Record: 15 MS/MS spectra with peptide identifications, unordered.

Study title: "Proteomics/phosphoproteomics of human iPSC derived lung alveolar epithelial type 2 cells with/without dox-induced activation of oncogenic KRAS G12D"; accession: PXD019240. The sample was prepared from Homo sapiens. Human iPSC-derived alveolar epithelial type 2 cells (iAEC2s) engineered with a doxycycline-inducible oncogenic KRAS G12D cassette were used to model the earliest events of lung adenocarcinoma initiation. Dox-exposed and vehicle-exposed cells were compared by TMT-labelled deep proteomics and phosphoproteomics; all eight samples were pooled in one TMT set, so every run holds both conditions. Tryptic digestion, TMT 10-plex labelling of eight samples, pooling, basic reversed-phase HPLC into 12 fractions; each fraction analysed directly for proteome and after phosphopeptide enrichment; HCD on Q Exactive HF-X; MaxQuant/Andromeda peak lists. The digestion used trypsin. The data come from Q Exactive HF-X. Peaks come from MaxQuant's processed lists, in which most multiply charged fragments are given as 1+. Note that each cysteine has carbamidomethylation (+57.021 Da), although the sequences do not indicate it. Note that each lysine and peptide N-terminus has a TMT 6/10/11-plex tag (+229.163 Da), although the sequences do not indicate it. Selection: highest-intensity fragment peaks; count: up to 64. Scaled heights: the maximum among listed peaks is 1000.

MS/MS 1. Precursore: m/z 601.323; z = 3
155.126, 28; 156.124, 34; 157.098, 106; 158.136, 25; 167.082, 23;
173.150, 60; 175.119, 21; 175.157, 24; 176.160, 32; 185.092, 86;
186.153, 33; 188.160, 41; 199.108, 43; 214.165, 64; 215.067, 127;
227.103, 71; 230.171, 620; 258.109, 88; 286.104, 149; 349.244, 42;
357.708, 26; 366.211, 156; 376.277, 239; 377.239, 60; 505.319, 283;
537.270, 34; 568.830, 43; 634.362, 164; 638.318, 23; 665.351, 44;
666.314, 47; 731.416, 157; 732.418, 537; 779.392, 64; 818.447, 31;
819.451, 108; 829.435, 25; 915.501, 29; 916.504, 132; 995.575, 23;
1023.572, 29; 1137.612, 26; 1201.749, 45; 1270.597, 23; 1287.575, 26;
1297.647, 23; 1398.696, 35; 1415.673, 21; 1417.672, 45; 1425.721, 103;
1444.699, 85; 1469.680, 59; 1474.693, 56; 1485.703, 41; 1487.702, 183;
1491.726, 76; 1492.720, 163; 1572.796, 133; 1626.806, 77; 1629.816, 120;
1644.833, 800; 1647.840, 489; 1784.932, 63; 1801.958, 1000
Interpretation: FCEKNCEK (prob. 90%)
Molecular formula: C69[13C]12H131N16[15N]3O22S2; Theoretical neutral mass: 1800.9471 Da; Bond coverage: 7 of 7; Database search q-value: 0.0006; Organism: Homo sapiens; Stretches of unproven order: none
Annotated peaks:
mz,ion
230.17,whole tag
349.24,a1
376.28,y1
377.24,b1
505.32,y2
537.27,b2
568.83,y5^2
638.32,a3
665.35,y3
666.31,b3
779.39,y4
995.58,a4
1023.57,b4
1137.61,b5
1297.65,b6
1425.72,y7
1801.96,prec

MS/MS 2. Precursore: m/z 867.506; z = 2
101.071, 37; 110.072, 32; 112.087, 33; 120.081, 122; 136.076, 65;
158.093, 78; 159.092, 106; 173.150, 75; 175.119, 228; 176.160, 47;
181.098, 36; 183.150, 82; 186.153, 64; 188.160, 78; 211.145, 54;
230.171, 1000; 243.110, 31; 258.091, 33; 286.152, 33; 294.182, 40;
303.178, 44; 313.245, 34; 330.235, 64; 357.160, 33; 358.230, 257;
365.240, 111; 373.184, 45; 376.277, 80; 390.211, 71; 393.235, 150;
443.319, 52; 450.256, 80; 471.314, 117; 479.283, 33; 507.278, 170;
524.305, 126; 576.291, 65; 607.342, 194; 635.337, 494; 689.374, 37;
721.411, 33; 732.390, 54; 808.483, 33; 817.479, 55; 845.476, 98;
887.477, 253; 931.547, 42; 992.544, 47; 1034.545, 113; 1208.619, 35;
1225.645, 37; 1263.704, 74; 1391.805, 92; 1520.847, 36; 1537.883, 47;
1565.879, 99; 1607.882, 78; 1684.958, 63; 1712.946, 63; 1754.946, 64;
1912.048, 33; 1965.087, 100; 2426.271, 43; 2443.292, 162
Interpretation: QIPCVVSMLTK (prob. 90%)
Molecular formula: C71[13C]8H138N16[15N]2O20S2; Theoretical neutral mass: 1732.9985 Da; Bond coverage: 4 of 10; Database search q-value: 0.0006; Organism: Homo sapiens; Stretches of unproven order: P3-V6, S7-T10
Annotated peaks:
mz,ion
101.07,immonium Q
230.17,whole tag
330.24,a1
358.23,b1
376.28,y1
443.32,a2
471.31,b2
808.48,y5
1263.70,y9

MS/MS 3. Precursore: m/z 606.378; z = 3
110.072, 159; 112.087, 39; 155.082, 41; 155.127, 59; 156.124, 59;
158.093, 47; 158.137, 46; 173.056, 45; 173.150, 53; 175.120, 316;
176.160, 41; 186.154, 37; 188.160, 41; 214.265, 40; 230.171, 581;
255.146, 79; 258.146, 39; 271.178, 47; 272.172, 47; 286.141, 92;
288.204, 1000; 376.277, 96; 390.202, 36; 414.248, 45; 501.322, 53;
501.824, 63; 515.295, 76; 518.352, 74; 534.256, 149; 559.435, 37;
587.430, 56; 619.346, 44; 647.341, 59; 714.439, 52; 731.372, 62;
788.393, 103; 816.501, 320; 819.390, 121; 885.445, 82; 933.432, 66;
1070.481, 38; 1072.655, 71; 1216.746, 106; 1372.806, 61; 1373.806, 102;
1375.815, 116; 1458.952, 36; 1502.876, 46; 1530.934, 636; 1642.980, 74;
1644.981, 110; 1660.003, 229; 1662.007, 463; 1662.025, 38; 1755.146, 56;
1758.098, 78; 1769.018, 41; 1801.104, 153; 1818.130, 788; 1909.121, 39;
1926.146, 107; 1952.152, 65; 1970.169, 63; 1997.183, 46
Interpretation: KNDQIKDLR (prob. 98%)
Molecular formula: C71[13C]12H144N19[15N]3O22; Theoretical neutral mass: 1816.1139 Da; Bond coverage: 4 of 8; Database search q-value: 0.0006; Organism: Homo sapiens; Stretches of unproven order: N2-D3, Q4-D7
Annotated peaks:
mz,ion
112.09,immonium R-NH3
158.09,y1-NH3
175.12,y1
230.17,whole tag
271.18,y2-NH3
288.20,y2
501.32,y6^2
501.82,y6^2 13C
559.44,a1
587.43,b1
714.44,internal DQIK
816.50,b3

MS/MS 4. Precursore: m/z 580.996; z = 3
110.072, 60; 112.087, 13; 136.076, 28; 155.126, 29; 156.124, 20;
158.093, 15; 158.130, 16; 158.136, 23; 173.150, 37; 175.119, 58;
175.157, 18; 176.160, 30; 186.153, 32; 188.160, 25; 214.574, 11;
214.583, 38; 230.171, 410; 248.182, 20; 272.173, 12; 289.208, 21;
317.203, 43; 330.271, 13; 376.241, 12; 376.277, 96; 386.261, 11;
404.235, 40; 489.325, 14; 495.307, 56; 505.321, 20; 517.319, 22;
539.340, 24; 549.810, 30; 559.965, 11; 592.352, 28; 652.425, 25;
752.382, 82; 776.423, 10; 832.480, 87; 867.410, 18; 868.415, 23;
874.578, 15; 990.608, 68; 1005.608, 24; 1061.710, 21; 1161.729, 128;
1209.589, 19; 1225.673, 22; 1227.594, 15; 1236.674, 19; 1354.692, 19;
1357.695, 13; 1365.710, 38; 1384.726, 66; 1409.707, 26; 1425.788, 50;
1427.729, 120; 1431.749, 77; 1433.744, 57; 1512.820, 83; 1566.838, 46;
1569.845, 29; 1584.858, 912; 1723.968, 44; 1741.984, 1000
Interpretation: SSLKDCSEK (prob. 90%)
Molecular formula: C65[13C]12H132N15[15N]3O24S; Theoretical neutral mass: 1739.9696 Da; Bond coverage: 8 of 8; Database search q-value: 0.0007; Organism: Homo sapiens; Stretches of unproven order: none
Annotated peaks:
mz,ion
230.17,whole tag
289.21,a1
317.20,b1
376.24,a2
376.28,y1
404.24,b2
489.33,a3
495.31,b5^2
505.32,y2
517.32,b3
592.35,y3
752.38,y4
867.41,y5
874.58,b4
1236.67,b7
1365.71,b8

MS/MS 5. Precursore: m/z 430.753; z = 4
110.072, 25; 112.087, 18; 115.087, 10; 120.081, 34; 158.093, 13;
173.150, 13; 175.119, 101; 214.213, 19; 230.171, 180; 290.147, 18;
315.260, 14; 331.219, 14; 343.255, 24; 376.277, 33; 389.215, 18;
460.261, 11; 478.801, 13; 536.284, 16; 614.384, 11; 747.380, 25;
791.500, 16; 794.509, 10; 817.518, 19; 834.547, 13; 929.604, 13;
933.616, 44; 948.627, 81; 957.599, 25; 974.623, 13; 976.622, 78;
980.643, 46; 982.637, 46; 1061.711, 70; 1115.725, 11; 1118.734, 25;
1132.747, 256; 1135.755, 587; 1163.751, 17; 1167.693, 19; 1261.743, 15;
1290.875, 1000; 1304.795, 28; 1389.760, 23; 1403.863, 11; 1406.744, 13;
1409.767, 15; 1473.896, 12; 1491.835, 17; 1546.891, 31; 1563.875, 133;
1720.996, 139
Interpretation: TEKRPNFVDR (prob. 90%)
Molecular formula: C70[13C]8H128N20[15N]2O21; Theoretical neutral mass: 1718.9833 Da; Bond coverage: 8 of 9; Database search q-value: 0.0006; Organism: Homo sapiens; Stretches of unproven order: P5-N6
Annotated peaks:
mz,ion
112.09,immonium R-NH3
120.08,immonium F
158.09,y1-NH3
175.12,y1
230.17,whole tag
290.15,y2
331.22,b1
389.22,y3
460.26,b2
478.80,b4-NH3^2
536.28,y4
747.38,y6
817.52,b3
1167.69,b6-NH3

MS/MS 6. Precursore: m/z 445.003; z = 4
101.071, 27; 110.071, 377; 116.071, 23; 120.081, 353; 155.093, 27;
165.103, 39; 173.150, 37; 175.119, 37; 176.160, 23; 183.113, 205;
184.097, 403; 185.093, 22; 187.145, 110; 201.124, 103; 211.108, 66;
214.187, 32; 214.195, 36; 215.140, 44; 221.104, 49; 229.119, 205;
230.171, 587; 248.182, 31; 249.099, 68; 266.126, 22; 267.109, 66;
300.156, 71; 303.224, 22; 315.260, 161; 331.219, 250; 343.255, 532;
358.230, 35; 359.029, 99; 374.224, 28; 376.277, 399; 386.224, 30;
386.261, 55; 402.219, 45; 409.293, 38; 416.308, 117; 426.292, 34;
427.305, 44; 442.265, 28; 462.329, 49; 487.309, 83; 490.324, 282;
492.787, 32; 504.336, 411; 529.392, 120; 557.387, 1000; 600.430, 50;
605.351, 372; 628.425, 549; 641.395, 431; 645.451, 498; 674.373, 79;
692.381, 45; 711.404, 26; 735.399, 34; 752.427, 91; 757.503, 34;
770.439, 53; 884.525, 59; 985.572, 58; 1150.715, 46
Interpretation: LFDSTTLEHQK (prob. 99%)
Molecular formula: C74[13C]8H131N17[15N]2O24; Theoretical neutral mass: 1775.9823 Da; Bond coverage: 10 of 10; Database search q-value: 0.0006; Organism: Homo sapiens; Stretches of unproven order: none
Annotated peaks:
mz,ion
101.07,immonium Q
110.07,immonium H
120.08,immonium F
187.15,internal TL-CO
215.14,internal TL
230.17,whole tag
249.10,internal EH-H2O
266.13,internal HQ
267.11,internal EH
315.26,a1
343.26,b1
376.28,y1
442.27,y5^2
462.33,a2
487.31,y2-NH3
490.32,b2
492.79,y6^2
504.34,y2
605.35,b3
641.40,y3
674.37,b4-H2O
692.38,b4
752.43,y4-H2O
770.44,y4

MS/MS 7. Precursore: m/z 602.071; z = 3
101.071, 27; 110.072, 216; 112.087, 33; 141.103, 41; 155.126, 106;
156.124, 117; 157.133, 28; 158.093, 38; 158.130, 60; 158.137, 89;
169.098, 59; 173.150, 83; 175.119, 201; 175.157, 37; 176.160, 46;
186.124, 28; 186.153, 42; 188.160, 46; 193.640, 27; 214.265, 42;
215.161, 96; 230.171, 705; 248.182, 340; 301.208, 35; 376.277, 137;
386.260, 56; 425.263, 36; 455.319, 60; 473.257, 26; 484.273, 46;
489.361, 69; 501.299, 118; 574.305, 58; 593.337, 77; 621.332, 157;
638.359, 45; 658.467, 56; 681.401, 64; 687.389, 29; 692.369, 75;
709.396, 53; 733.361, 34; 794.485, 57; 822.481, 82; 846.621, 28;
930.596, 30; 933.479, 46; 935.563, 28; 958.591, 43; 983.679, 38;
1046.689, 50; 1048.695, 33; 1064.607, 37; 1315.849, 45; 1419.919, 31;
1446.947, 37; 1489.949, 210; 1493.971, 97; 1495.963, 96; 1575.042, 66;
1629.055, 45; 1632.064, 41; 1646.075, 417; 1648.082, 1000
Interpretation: AKYHKLK (prob. 90%)
Molecular formula: C74[13C]16H150N16[15N]4O17; Theoretical neutral mass: 1803.1906 Da; Bond coverage: 6 of 6; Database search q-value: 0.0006; Stretches of unproven order: none
Annotated peaks:
mz,ion
110.07,immonium H
230.17,whole tag
301.21,b1
376.28,y1
489.36,y2
658.47,b2
846.62,y3
930.60,a4
958.59,b4
983.68,y4
1315.85,b5

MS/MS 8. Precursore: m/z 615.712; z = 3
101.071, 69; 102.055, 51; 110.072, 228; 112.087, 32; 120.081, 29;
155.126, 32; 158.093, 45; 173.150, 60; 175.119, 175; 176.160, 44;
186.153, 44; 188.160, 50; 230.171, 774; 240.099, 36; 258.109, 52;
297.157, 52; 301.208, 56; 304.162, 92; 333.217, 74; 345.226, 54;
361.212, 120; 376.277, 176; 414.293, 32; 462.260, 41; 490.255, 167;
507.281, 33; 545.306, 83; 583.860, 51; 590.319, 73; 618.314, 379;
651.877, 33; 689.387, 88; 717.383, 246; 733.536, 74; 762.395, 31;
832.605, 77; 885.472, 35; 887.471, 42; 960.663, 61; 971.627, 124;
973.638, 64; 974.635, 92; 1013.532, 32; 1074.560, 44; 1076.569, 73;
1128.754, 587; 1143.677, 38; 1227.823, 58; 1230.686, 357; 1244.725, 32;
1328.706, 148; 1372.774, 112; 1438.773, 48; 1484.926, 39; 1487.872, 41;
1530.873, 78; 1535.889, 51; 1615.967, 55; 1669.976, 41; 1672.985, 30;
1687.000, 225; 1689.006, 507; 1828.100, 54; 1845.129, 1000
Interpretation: MEQVPAQVKK (prob. 99%)
Molecular formula: C74[13C]12H148N17[15N]3O21S; Theoretical neutral mass: 1844.1162 Da; Bond coverage: 8 of 9; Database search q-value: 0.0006; Organism: Homo sapiens; Stretches of unproven order: P5-A6
Annotated peaks:
mz,ion
101.07,immonium Q
102.06,immonium E
230.17,whole tag
297.16,internal PAQ
333.22,a1
361.21,b1
376.28,y1
462.26,a2
490.26,b2
590.32,a3
618.31,b3
689.39,a4
717.38,b4
733.54,y2
832.61,y3
885.47,b6
960.66,y4
1013.53,b7
1128.75,y6
1227.82,y7
1484.93,y9
1845.13,prec

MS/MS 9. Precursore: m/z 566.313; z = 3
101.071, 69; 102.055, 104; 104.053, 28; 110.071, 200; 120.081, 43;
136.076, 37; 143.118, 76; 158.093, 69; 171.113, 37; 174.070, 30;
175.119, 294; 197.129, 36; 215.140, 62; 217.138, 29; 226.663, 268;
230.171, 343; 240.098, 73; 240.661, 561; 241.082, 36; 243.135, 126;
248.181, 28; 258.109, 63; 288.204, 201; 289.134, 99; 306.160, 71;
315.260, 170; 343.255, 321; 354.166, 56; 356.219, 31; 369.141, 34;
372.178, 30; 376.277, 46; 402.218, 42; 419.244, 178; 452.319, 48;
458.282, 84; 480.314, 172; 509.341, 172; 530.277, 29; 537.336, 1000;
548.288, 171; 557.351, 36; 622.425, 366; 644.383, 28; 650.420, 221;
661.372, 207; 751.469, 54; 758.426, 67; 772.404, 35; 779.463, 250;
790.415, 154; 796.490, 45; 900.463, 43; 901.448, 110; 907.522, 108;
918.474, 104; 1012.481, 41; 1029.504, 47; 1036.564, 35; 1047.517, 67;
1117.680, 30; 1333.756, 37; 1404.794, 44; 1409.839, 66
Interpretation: IHGLEQELELMR (prob. 99%)
Molecular formula: C71[13C]4H126N19[15N]O22S; Theoretical neutral mass: 1695.9181 Da; Bond coverage: 11 of 11; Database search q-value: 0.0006; Organism: Homo sapiens; Stretches of unproven order: none
Annotated peaks:
mz,ion
101.07,immonium Q
102.06,immonium E
104.05,immonium M
110.07,immonium H
143.12,internal GL-CO
158.09,y1-NH3
171.11,internal GL
175.12,y1
215.14,internal LE-CO
230.17,whole tag
240.10,internal EQ-H2O
240.66,b2^2
243.14,internal LE
258.11,internal EQ
289.13,y2-NH3
306.16,y2
315.26,a1
343.26,b1
354.17,internal ELE-H2O
356.22,internal LEL
372.18,internal ELE
402.22,y3-NH3
419.24,y3
452.32,a2
480.31,b2
509.34,a3
530.28,y4-H2O
537.34,b3
548.29,y4
622.43,a4
650.42,b4
661.37,y5
751.47,a5
772.40,y6-H2O
779.46,b5
790.42,y6
900.46,y7-H2O
901.45,y7-NH3
907.52,b6
918.47,y7
1029.50,y8-H2O
1036.56,b7
1047.52,y8

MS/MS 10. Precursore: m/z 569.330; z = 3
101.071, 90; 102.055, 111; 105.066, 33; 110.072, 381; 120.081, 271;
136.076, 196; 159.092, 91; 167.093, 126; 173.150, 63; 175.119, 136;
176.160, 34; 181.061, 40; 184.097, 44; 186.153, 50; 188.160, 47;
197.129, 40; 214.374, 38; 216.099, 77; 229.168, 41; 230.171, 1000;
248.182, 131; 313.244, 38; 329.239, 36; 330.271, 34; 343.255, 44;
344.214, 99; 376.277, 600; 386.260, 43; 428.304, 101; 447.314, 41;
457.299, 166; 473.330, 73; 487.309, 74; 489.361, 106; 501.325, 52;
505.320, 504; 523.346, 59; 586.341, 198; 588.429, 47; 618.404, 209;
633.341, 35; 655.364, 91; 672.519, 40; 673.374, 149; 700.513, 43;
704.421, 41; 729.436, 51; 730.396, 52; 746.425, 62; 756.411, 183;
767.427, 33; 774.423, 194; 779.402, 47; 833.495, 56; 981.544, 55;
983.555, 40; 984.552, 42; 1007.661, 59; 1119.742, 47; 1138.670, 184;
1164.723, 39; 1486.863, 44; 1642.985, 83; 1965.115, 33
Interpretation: NLESTVSQIEK (prob. 99%)
Molecular formula: C68[13C]8H130N16[15N]2O25; Theoretical neutral mass: 1704.9664 Da; Bond coverage: 9 of 10; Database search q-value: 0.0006; Organism: Homo sapiens; Stretches of unproven order: S7-Q8
Annotated peaks:
mz,ion
101.07,immonium Q
102.06,immonium E
230.17,whole tag
344.21,b1
376.28,y1
457.30,b2
487.31,y2-H2O
505.32,y2
586.34,b3
618.40,y3
655.36,b4-H2O
673.37,b4
729.44,y4-NH3
746.43,a5
756.41,b5-H2O
774.42,b5
833.50,y5

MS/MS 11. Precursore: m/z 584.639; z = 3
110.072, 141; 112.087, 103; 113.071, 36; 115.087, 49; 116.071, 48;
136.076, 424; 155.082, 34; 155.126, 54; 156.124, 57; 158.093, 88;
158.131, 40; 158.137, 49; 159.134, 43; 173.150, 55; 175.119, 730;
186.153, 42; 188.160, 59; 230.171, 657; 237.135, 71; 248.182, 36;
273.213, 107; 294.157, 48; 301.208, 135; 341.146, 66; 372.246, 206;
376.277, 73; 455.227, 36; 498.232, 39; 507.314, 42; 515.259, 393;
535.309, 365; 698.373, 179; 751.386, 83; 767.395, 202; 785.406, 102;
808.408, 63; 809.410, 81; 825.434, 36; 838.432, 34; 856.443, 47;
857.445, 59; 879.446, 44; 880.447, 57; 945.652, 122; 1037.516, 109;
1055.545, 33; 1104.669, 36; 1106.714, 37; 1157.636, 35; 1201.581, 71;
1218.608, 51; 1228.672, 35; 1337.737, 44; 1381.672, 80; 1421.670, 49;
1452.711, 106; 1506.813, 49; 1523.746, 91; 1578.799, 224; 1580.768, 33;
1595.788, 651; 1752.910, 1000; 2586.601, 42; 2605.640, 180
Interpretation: AAYYSAAGPRPGADR (prob. 99%)
Molecular formula: C74[13C]4H119N22[15N]O23; Theoretical neutral mass: 1750.8954 Da; Bond coverage: 9 of 14; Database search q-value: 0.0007; Organism: Homo sapiens; Stretches of unproven order: G8-R10, P11-D14
Annotated peaks:
mz,ion
112.09,immonium R-NH3
136.08,immonium Y
155.08,internal GP
158.09,y1-NH3
175.12,y1
230.17,whole tag
273.21,a1
301.21,b1
341.15,internal PGAD
372.25,b2
498.23,y5-NH3
507.31,a3
515.26,y5
535.31,b3
698.37,b4
751.39,y7-NH3
767.40,b5-H2O
785.41,b5
808.41,y8-NH3
825.43,y8
838.43,b6-H2O
856.44,b6
879.45,y9-NH3
1037.52,y11-NH3

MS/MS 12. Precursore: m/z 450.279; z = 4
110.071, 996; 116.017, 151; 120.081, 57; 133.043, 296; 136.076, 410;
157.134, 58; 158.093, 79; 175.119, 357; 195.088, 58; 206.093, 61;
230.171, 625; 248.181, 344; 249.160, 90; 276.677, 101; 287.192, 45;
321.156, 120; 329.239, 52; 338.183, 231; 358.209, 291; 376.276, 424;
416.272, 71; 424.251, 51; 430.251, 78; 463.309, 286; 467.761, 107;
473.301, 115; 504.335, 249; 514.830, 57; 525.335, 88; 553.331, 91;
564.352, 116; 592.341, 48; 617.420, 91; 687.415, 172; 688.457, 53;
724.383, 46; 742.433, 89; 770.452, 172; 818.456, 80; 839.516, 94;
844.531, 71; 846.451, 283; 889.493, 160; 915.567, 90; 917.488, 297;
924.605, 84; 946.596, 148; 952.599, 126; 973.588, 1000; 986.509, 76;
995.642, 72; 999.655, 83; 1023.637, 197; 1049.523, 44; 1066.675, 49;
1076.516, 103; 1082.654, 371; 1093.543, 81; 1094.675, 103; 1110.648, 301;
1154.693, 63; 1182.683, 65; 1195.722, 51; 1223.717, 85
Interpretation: EAWKHAIQK (prob. 99%)
Molecular formula: C75[13C]12H139N18[15N]3O19; Theoretical neutral mass: 1797.0870 Da; Bond coverage: 6 of 8; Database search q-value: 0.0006; Organism: Homo sapiens; Stretches of unproven order: E1-A2, W3-K4
Annotated peaks:
mz,ion
110.07,immonium H
230.17,whole tag
376.28,y1
430.25,b2
504.34,y2
617.42,y3
688.46,y4
973.59,b4
1082.65,a5
1110.65,b5

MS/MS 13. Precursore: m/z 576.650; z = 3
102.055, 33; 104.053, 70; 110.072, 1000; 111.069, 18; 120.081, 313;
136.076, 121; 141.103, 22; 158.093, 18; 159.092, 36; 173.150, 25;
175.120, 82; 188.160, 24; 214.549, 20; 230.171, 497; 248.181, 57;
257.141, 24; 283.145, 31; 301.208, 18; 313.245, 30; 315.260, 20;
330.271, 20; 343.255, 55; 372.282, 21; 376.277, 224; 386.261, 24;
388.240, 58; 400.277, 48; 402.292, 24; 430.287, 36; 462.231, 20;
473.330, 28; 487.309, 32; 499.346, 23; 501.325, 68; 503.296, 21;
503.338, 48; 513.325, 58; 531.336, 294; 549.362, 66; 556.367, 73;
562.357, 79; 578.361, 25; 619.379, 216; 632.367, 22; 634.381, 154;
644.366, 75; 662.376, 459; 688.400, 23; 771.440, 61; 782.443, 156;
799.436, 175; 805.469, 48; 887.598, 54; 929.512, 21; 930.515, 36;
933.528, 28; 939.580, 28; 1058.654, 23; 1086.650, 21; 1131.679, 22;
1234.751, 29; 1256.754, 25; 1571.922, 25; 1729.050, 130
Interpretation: LTSMHFYGWK (prob. 98%)
Molecular formula: C77[13C]8H124N16[15N]2O18S; Theoretical neutral mass: 1726.9271 Da; Bond coverage: 8 of 9; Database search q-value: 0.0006; Organism: Homo sapiens; Stretches of unproven order: T2-S3
Annotated peaks:
mz,ion
104.05,immonium M
110.07,immonium H
120.08,immonium F
136.08,immonium Y
159.09,immonium W
230.17,whole tag
315.26,a1
343.26,b1
376.28,y1
503.34,a3
513.33,b3-H2O
531.34,b3
562.36,y2
619.38,y3
634.38,a4
644.37,b4-H2O
662.38,b4
771.44,a5
782.44,y4
799.44,b5
929.51,y5

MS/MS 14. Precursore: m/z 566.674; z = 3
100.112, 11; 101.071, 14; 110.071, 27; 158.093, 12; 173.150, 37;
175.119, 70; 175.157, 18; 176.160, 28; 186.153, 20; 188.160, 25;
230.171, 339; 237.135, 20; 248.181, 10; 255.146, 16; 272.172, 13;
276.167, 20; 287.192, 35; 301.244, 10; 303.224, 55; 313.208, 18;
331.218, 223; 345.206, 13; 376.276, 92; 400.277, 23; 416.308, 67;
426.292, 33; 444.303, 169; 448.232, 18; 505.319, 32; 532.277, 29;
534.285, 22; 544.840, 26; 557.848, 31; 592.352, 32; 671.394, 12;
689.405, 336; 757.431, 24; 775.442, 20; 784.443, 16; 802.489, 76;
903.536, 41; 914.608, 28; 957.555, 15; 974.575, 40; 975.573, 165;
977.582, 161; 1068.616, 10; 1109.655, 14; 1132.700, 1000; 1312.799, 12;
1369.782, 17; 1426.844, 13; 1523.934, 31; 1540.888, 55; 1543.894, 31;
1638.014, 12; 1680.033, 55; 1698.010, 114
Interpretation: VNIVKGNENPR (prob. 90%)
Molecular formula: C68[13C]8H130N20[15N]2O21; Theoretical neutral mass: 1696.9990 Da; Bond coverage: 4 of 10; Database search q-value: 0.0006; Organism: Homo sapiens; Stretches of unproven order: N2-E8
Annotated peaks:
mz,ion
158.09,y1-NH3
175.12,y1
230.17,whole tag
255.15,y2-NH3
272.17,y2
301.24,a1
1312.80,b8
1369.78,y10
1426.84,b9
1698.01,prec

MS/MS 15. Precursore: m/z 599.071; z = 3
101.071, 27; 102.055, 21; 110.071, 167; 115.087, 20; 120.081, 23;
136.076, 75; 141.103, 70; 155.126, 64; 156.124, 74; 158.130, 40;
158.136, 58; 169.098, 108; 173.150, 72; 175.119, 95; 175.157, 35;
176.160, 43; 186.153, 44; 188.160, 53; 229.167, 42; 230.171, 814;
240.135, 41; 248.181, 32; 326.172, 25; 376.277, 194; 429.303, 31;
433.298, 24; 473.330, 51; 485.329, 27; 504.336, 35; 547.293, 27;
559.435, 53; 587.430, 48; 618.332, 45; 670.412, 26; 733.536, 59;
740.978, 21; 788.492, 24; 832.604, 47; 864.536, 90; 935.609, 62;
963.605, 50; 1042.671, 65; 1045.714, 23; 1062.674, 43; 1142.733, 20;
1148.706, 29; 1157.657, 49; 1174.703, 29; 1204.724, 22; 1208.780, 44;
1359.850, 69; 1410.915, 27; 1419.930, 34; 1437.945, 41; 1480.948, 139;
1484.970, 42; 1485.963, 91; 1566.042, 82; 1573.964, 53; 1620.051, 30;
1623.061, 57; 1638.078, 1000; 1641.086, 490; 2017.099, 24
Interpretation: KYNVVKK (prob. 90%)
Molecular formula: C73[13C]16H151N15[15N]4O18; Theoretical neutral mass: 1794.1903 Da; Bond coverage: 6 of 6; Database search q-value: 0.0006; Organism: Homo sapiens; Stretches of unproven order: none
Annotated peaks:
mz,ion
136.08,immonium Y
230.17,whole tag
376.28,y1
559.44,a1
587.43,b1
733.54,y2
832.60,y3
864.54,b3
935.61,a4
963.61,b4
1045.71,y5
1062.67,b5
1208.78,y6
1419.93,b6